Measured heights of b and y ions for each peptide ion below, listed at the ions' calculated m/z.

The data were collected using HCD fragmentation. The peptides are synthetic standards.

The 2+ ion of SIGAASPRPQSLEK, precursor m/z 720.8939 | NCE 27
147.113(24.0%) "y1"
201.123(15.0%) "b2"
258.145(28.0%) "b3"
276.155(22.0%) "y2"
329.182(13.0%) "b4"
389.239(6.0%) "y3"
400.219(6.0%) "b5"
476.271(5.0%) "y4"
477.772(3.0%) "y8++"
487.251(4.0%) "b6"
521.288(7.0%) "y9++"
526.778(3.0%) "b11++"
556.807(10.0%) "y10++"
583.320(3.0%) "b12++"
592.325(11.0%) "y11++"
620.836(100.0%) "y12++"
647.841(5.0%) "b13++"
677.378(10.0%) "y13++"
701.383(12.0%) "y6"
740.405(11.0%) "b8"
954.537(32.0%) "y8"
965.516(7.0%) "b10"
1041.569(28.0%) "y9"
1052.548(4.0%) "b11"
1112.606(26.0%) "y10"
1165.632(23.0%) "b12"
1183.643(5.0%) "y11"
1240.664(39.0%) "y12"
1294.675(33.0%) "b13"

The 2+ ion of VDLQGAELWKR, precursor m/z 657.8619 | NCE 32
175.119(21.0%) "y1"
215.103(29.0%) "b2"
303.214(9.0%) "y2"
328.187(15.0%) "b3"
430.243(5.0%) "y7++"
456.245(4.0%) "b4"
489.293(13.0%) "y3"
494.272(14.0%) "y8++"
513.267(1.0%) "b5"
550.814(37.0%) "y9++"
602.377(16.0%) "y4"
608.328(18.0%) "y10++"
713.346(1.0%) "b7"
731.420(17.0%) "y5"
802.457(15.0%) "y6"
859.478(100.0%) "y7"
987.537(30.0%) "y8"
1100.621(7.0%) "y9"
1215.648(4.0%) "y10"

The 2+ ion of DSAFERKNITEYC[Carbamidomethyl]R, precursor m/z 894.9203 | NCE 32
175.119(16.7%) "y1"
274.103(3.3%) "b3"
498.213(16.7%) "y3"
620.317(20.0%) "y9++"
706.315(3.3%) "b6"
728.303(6.7%) "y5"
793.891(3.3%) "y12++"
837.407(100.0%) "y13++"
841.387(6.7%) "y6"
955.430(10.0%) "y7"
1083.525(10.0%) "y8"
1291.628(6.7%) "b11"

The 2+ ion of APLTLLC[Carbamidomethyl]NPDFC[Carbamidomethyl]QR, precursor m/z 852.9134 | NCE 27
169.097(20.3%) "b2"
175.119(5.1%) "y1"
282.181(12.7%) "b3"
303.178(5.1%) "y2"
383.229(22.8%) "b4"
463.208(11.4%) "y3"
496.313(27.9%) "b5"
548.719(1.3%) "y8++"
605.261(3.8%) "y9++"
609.397(21.5%) "b6"
610.277(21.5%) "y4"
712.326(6.3%) "y11++"
725.304(5.1%) "y5"
768.869(2.5%) "y12++"
769.428(8.9%) "b7"
817.395(19.0%) "y13++"
822.356(77.2%) "y6"
883.471(12.7%) "b8"
936.399(45.6%) "y7"
1095.550(3.8%) "b10"
1096.430(100.0%) "y8"
1209.514(75.9%) "y9"
1242.619(2.5%) "b11"
1322.598(31.6%) "y10"
1423.646(26.6%) "y11"
1536.730(8.9%) "y12"

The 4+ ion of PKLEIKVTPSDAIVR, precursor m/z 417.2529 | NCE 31
175.119(30.0%) "y1"
194.139(6.0%) "y3++"
226.155(17.0%) "b2"
229.658(2.0%) "y4++"
270.181(2.0%) "b7+++"
274.187(100.0%) "y2"
336.215(2.0%) "b9+++"
339.239(7.0%) "b3"
355.234(1.0%) "b6++"
365.225(1.0%) "b10+++"
387.271(67.0%) "y3"
403.568(2.0%) "b11+++"
404.768(3.0%) "b7++"
455.292(18.0%) "b8++"
458.309(40.0%) "y4"
468.282(7.0%) "b4"
503.818(3.0%) "b9++"
547.334(5.0%) "b10++"
573.336(26.0%) "y5"
581.366(7.0%) "b5"
604.848(18.0%) "b11++"
640.366(4.0%) "b12++"
660.367(5.0%) "y6"
709.461(3.0%) "b6"
808.529(2.0%) "b7"
909.577(4.0%) "b8"

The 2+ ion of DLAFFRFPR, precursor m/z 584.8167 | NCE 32
175.119(9.0%) "y1"
229.118(21.0%) "b2"
272.172(6.0%) "y2"
300.155(14.0%) "b3"
361.708(2.0%) "y5++"
419.240(7.0%) "y3"
435.243(3.0%) "y6++"
447.224(2.0%) "b4"
470.761(7.0%) "y7++"
527.303(100.0%) "y8++"
575.341(1.0%) "y4"
722.410(2.0%) "y5"
750.393(3.0%) "b6"
869.478(2.0%) "y6"
897.462(2.0%) "b7"
940.515(1.0%) "y7"
994.515(1.0%) "b8"

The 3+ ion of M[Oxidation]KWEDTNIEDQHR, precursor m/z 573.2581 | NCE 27
175.119(15.6%) "y1"
220.622(6.2%) "y3++"
276.138(15.6%) "b2"
278.135(6.2%) "y4++"
312.178(9.4%) "y2"
342.657(12.5%) "y5++"
399.199(18.8%) "y6++"
404.171(3.1%) "b6++"
440.236(12.5%) "y3"
456.220(12.5%) "y7++"
461.192(15.6%) "b7++"
462.217(6.2%) "b3"
506.744(15.6%) "y8++"
517.734(9.4%) "b8++"
555.263(53.1%) "y4"
582.255(3.1%) "b9++"
591.260(6.2%) "b4"
628.779(15.6%) "y10++"
684.306(100.0%) "y5"
706.286(12.5%) "b5"
721.818(40.6%) "y11++"
785.866(25.0%) "y12++"
797.390(21.9%) "y6"
807.334(12.5%) "b6"
911.433(9.4%) "y7"
921.377(43.8%) "b7"
1127.508(3.1%) "y9"

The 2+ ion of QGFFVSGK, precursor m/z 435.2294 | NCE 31
147.113(22.0%) "y1"
186.087(8.0%) "b2"
204.134(33.0%) "y2"
269.155(3.0%) "y5++"
291.166(100.0%) "y3"
333.156(5.0%) "b3"
342.689(2.0%) "y6++"
390.235(54.0%) "y4"
537.303(39.0%) "y5"
684.372(14.0%) "y6"
723.346(4.0%) "b7"
741.393(12.0%) "y7"

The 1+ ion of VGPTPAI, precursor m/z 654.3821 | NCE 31
203.139(3.0%) "y2"
254.150(4.0%) "b3"
300.192(100.0%) "y3"
355.198(9.0%) "b4"
401.239(3.0%) "y4"
452.250(2.0%) "b5"
498.292(11.0%) "y5"
523.287(6.0%) "b6"
555.314(5.0%) "y6"

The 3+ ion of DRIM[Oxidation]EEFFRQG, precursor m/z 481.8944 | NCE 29
204.098(2.0%) "y2"
254.137(2.0%) "y4++"
266.631(11.0%) "b4++"
272.135(15.0%) "b2"
327.672(6.0%) "y5++"
331.152(8.0%) "b5++"
360.199(21.0%) "y3"
385.219(40.0%) "b3"
395.674(4.0%) "b6++"
507.267(77.0%) "y4"
532.255(41.0%) "b4"
620.793(5.0%) "b9++"
654.336(100.0%) "y5"
661.297(49.0%) "b5"
783.378(12.0%) "y6"
790.340(32.0%) "b6"
912.421(6.0%) "y7"
937.408(3.0%) "b7"

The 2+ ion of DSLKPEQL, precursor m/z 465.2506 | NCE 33
132.102(100.0%) "y1"
203.066(80.2%) "b2"
260.160(20.8%) "y2"
271.153(1.0%) "b5++"
316.150(9.4%) "b3"
335.674(6.2%) "b6++"
389.203(3.1%) "y3"
444.245(10.4%) "b4"
486.256(61.5%) "y4"
541.298(7.3%) "b5"
614.351(44.8%) "y5"
670.341(58.3%) "b6"
727.435(22.9%) "y6"
798.399(18.8%) "b7"